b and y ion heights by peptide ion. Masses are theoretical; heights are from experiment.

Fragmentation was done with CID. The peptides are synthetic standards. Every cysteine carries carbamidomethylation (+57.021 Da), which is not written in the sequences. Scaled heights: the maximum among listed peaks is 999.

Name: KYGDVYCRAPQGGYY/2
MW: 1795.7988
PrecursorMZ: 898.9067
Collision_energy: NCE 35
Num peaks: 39
292.166 39 b2
345.145 30 y2
349.187 27 b3
402.166 11 y3
443.692 3 b7^2
456.222 7 y8^2
459.187 19 y4
464.214 225 b4
536.237 17 y9^2
557.261 30 b9^2
563.282 107 b5
587.246 27 y5
605.787 33 b10^2
617.769 11 y10^2
667.303 53 y11^2
669.817 205 b11^2
684.299 525 y6
698.327 166 b12^2
726.346 239 b6
726.838 239 b13^2
753.328 27 y13^2
755.336 158 y7
808.370 999 b14^2
834.859 62 y14^2
886.376 54 b7
911.437 219 y8
1042.477 175 b8
1071.468 410 y9
1113.515 485 b9
1210.567 101 b10
1234.531 624 y10
1333.599 515 y11
1338.626 50 b11
1395.647 9 b12
1448.626 57 y12
1452.669 15 b13
1505.648 308 y13
1615.732 3 b14
1668.711 158 y14

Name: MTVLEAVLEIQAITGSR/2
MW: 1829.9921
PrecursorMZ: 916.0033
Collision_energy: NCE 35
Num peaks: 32
262.151 14 y2
319.172 157 y3
420.220 589 y4
423.246 75 y8^2
445.248 112 b4
533.304 192 y5
544.309 35 y10^2
574.291 100 b5
604.341 999 y6
629.362 160 y12^2
645.328 242 b6
693.883 140 y13^2
732.400 678 y7
744.396 538 b7
750.425 74 y14^2
799.959 181 y15^2
845.484 596 y8
850.483 122 y16^2
857.480 302 b8
974.527 870 y9
986.523 411 b9
1087.611 440 y10
1099.607 394 b10
1186.679 235 y11
1227.665 526 b11
1257.716 223 y12
1298.702 328 b12
1386.759 121 y13
1411.786 682 b13
1512.834 726 b14
1569.856 289 b15
1656.888 179 b16

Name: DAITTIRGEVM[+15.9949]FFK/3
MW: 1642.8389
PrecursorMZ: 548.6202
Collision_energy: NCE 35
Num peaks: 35
187.071 81 b2
221.128 1 y3^2
294.181 4 y2
294.646 4 y4^2
300.155 116 b3
344.180 4 y5^2
386.222 18 b7^2
401.203 46 b4
408.702 3 y6^2
437.212 5 y7^2
441.250 58 y3
479.254 15 b9^2
502.251 16 b5
515.263 42 y8^2
528.788 14 b10^2
571.805 75 y9^2
588.285 14 y4
602.306 7 b11^2
615.335 8 b6
622.329 138 y10^2
672.853 964 y11^2
675.840 16 b12^2
687.353 20 y5
729.395 999 y12^2
749.374 12 b13^2
764.913 5 y13^2
771.436 6 b7
816.396 2 y6
828.457 1 b8
873.417 22 y7
957.500 1 b9
1029.519 1 y8
1056.568 1 b10
1203.604 1 b11
1350.672 1 b12

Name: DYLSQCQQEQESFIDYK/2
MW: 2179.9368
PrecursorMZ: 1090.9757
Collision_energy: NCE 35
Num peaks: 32
310.176 113 y2
392.182 65 b3
425.203 547 y3
479.214 50 b4
515.248 7 y8^2
538.287 344 y4
607.272 58 b5
685.356 330 y5
767.303 103 b6
772.388 715 y6
787.843 58 y12^2
851.872 218 y13^2
895.361 999 b7
895.388 999 y14^2
901.430 430 y7
951.931 216 y15^2
1023.420 206 b8
1029.489 432 y8
1152.463 220 b9
1158.531 503 y9
1280.521 178 b10
1286.590 352 y10
1409.564 319 b11
1414.649 247 y11
1496.596 139 b12
1574.679 459 y12
1643.664 161 b13
1702.738 69 y13
1756.748 373 b14
1789.770 114 y14
1871.775 170 b15
1902.854 5 y15

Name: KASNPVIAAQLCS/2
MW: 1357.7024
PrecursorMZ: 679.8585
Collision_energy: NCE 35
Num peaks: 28
200.139 4 b2
266.081 258 y2
287.171 12 b3
299.171 14 b6^2
379.165 176 y3
391.232 22 b8^2
401.214 75 b4
426.751 37 b9^2
490.780 72 b10^2
498.267 31 b5
507.223 267 y4
547.322 238 b11^2
578.260 368 y5
597.336 313 b6
627.337 999 b12^2
649.297 687 y6
710.420 914 b7
762.381 230 y7
781.457 466 b8
852.494 488 b9
861.450 19 y8
958.503 195 y9
980.552 416 b10
1072.546 28 y10
1093.636 642 b11
1159.578 18 y11
1230.615 103 y12
1253.667 1 b12

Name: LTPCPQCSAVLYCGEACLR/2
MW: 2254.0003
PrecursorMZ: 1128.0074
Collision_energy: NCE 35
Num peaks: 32
448.234 6 y3
472.222 5 b4
519.271 13 y4
569.275 3 b5
571.260 2 y9^2
648.313 6 y5
656.313 3 y11^2
699.829 4 y12^2
705.335 25 y6
843.873 5 y14^2
857.364 7 b7
865.365 69 y7
892.400 116 y15^2
944.396 14 b8
1015.434 15 b9
1020.942 999 y17^2
1028.429 113 y8
1071.465 29 y18^2
1114.502 19 b10
1141.513 90 y9
1227.586 28 b11
1240.581 30 y10
1311.618 20 y11
1390.649 20 b12
1398.650 16 y12
1550.680 5 b13
1558.681 13 y13
1607.702 6 b14
1736.744 3 b15
1783.792 47 y15
1943.823 2 y16
1967.812 1 b17

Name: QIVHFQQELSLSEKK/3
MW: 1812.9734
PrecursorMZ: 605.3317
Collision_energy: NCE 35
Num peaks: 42
239.642 13 b4^2
242.150 44 b2
246.145 17 y4^2
275.208 326 y2
302.687 32 y5^2
313.176 20 b5^2
341.218 164 b3
346.203 103 y6^2
377.206 55 b6^2
402.745 208 y7^2
404.250 72 y3
441.235 38 b7^2
467.266 120 y8^2
478.277 32 b4
491.282 292 y4
505.756 180 b8^2
531.295 145 y9^2
562.298 129 b9^2
595.325 518 y10^2
604.366 43 y5
605.814 8 b10^2
625.346 42 b5
662.356 20 b11^2
668.859 311 y11^2
691.398 673 y6
705.872 83 b12^2
737.388 425 y12^2
753.404 96 b6
770.394 279 b13^2
786.923 999 y13^2
804.483 322 y7
834.441 254 b14^2
843.465 145 y14^2
881.463 21 b7
933.525 165 y8
1010.505 29 b8
1061.584 73 y9
1123.589 15 b9
1189.642 2 y10
1210.621 8 b10
1336.711 6 y11
1539.780 1 b13

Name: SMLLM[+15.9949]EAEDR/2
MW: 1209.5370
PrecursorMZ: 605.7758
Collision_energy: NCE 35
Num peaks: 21
175.119 28 y1
219.080 206 b2
290.146 152 y2
310.138 1 y5^2
332.164 397 b3
383.655 31 y6^2
419.188 272 y3
440.197 98 y7^2
445.248 197 b4
490.226 248 y4
496.740 999 y8^2
562.260 58 y9^2
592.283 144 b5
619.268 425 y5
721.326 117 b6
766.304 899 y6
792.363 148 b7
879.388 729 y7
921.406 135 b8
992.472 510 y8
1036.433 67 b9

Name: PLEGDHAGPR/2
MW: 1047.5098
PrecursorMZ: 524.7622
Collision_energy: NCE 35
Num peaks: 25
175.119 26 y1
211.144 265 b2
269.148 10 y5^2
272.172 52 y2
325.151 3 b6^2
329.193 216 y3
340.187 179 b3
355.172 39 y7^2
360.669 4 b7^2
389.180 9 b8^2
397.208 40 b4
400.230 202 y4
419.694 379 y8^2
437.706 19 b9^2
476.236 520 y9^2
512.235 358 b5
537.289 517 y5
649.294 113 b6
652.316 101 y6
709.338 590 y7
720.331 164 b7
777.353 57 b8
838.380 999 y8
874.405 19 b9
951.464 122 y9